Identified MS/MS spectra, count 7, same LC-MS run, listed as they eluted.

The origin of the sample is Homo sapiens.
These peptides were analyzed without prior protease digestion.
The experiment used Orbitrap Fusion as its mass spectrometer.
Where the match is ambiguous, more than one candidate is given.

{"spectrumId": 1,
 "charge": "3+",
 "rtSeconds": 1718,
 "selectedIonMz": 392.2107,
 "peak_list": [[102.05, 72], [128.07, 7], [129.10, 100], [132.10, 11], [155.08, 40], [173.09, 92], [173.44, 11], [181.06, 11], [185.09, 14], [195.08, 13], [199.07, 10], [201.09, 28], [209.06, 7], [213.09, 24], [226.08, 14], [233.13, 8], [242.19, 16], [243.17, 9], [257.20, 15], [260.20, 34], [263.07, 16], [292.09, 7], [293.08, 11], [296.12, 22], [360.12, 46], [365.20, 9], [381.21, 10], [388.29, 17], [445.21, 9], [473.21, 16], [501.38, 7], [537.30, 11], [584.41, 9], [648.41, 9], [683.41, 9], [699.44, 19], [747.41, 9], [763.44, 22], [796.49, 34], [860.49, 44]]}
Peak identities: imm(E) 102.05 | y1 132.10 | a2 173.09 | b2 201.09 | y2-H2O 242.19 | y2-NH3 243.17 | y2 260.20 | int PDM[+15.9949] 360.12 | y3 388.29 | int PDM[+15.9949]L 473.21 | y4 501.38 | y5-CH4SO 584.41 | y5 648.41 | y6-CH4SO 699.44 | y6 763.44 | y7-CH4SO 796.49 | y7 860.49
Best match: AENPDM[+15.9949]LKKL [confident, 99%]

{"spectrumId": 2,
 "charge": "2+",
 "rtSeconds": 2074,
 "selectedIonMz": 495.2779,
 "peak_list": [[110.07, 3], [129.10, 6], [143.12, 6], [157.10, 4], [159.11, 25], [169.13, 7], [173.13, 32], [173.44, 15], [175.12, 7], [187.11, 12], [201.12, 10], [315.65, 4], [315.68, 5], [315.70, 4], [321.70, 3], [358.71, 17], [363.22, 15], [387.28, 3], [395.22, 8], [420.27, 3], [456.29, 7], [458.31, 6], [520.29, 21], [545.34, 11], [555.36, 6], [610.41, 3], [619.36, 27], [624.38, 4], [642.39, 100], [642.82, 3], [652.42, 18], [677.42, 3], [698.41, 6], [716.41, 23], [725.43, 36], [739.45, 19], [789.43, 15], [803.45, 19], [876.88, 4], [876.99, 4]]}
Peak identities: a2 173.13 | y1 175.12 | b2 201.12 | y6++ 321.70 | y7-CH4SO++ 363.22 | y3 387.28 | y7++ 395.22 | y4 458.31 | y5 545.34 | y6-H2O 624.38 | y6 642.39 | y7-CH4SO 725.43 | y7 789.43
Best match: TVM[+15.9949]PSALVR [confident, 99%]

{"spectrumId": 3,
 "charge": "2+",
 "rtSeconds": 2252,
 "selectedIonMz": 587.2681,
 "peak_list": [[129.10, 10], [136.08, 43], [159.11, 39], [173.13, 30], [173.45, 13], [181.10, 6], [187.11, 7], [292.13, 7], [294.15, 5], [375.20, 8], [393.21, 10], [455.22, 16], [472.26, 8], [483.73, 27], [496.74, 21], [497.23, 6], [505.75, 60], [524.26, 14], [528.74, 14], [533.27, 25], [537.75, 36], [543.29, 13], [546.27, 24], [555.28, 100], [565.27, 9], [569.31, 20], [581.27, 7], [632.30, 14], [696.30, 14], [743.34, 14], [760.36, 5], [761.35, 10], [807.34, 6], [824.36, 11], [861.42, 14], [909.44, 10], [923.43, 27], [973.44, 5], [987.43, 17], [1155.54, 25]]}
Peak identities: y1-H2O 129.10 | imm(Y) 136.08 | a2 159.11 | b2 187.11 | y2 294.15 | y4 581.27 | y5-CH4SO 632.30 | y5 696.30 | y6-CH4SO 760.36 | y6-NH3 807.34 | y6 824.36 | y7-CH4SO 923.43 | y7 987.43
Best match: SVYQDTWM[+15.9949]K [confident, 99%]

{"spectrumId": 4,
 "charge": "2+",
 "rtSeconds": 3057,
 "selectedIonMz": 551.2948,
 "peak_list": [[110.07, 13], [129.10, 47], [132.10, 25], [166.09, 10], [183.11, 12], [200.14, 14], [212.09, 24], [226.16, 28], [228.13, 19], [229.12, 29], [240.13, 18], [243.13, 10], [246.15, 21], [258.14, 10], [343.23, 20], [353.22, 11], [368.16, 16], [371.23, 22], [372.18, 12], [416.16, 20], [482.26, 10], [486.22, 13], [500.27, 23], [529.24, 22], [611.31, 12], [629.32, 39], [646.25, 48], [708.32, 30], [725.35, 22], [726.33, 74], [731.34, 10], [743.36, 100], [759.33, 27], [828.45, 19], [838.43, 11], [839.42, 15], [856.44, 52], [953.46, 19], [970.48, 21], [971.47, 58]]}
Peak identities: y1 132.10 | y2-H2O 228.13 | y2-NH3 229.12 | b2-H2O 240.13 | int EL 243.13 | y2 246.15 | b2 258.14 | a3 343.23 | b3-H2O 353.22 | b3 371.23 | int ELE 372.18 | b4-H2O 482.26 | int LEEN 486.22 | b4 500.27 | b5-H2O 611.31 | b5 629.32 | b6-H2O 725.35 | b6-NH3 726.33 | b6 743.36 | a7 828.45 | b7-H2O 838.43 | b7-NH3 839.42 | b7 856.44 | b8-NH3 953.46 | b8 970.48
Best match: KELEENLNI [confident, 99%]

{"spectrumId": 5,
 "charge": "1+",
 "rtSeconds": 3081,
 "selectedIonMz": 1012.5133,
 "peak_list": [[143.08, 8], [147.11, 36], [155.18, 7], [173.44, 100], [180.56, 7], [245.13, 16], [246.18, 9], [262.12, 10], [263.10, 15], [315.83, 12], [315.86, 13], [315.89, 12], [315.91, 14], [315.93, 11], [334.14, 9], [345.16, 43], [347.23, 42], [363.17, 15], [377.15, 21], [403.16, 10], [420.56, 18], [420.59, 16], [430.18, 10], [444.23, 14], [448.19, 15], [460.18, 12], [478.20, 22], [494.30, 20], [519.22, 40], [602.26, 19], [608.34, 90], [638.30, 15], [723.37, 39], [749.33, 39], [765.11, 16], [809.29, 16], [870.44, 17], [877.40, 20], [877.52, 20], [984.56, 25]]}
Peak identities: b2 143.08 | y1 147.11 | y2 246.18 | int GGF 262.12 | int AFD 334.14 | y3 347.23 | int GGFT 363.17 | int FDGG 377.15 | y4 494.30 | b6 519.22 | y6 608.34 | y7 723.37 | b8-H2O 749.33 | y8 870.44
Best match: AAFDGGFTVK [confident, 99%]

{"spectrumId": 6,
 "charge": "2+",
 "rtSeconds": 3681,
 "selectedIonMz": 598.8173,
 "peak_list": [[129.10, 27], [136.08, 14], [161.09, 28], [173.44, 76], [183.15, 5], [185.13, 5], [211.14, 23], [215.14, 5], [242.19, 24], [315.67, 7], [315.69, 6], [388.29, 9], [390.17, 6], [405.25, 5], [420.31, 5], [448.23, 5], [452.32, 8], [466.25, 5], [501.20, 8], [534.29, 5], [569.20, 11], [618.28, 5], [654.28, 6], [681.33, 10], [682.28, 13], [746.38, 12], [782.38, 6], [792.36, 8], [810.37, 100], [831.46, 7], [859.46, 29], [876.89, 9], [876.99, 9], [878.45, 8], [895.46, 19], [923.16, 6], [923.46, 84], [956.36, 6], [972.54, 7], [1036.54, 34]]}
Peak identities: imm(Y) 136.08 | y2 161.09 | int LA 185.13 | b2 242.19 | int M[+15.9949]EI 390.17 | b3 405.25 | b4 534.29 | int YEM[+15.9949]E 569.20 | b5 681.33 | b6-CH4SO 746.38 | b6-H2O 792.36 | b6 810.37 | b7-CH4SO 859.46 | a7 895.46 | b7 923.46 | b8-CH4SO 972.54 | b8 1036.54
Best match: KLYEM[+15.9949]EILAA [confident, 99%]

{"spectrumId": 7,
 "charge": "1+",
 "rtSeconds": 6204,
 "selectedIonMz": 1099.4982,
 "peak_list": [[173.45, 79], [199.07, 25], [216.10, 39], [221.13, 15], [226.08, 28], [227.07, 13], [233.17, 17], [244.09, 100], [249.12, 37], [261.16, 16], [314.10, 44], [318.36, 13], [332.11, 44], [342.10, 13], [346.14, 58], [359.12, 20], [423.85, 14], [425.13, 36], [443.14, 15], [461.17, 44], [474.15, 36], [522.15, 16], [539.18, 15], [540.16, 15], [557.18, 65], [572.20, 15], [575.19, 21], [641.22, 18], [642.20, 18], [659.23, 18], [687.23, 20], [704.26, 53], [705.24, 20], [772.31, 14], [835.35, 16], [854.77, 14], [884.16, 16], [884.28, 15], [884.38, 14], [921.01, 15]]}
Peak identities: a2 216.10 | b2 244.09 | int DDT-H2O 314.10 | int DDT 332.11 | b3 359.12 | b4 474.15 | b5-H2O 557.18 | b5 575.19 | b6-H2O 704.26 | b6-NH3 705.24 | b7 835.35
Best match: NEDDTFLVF [confident, 99%]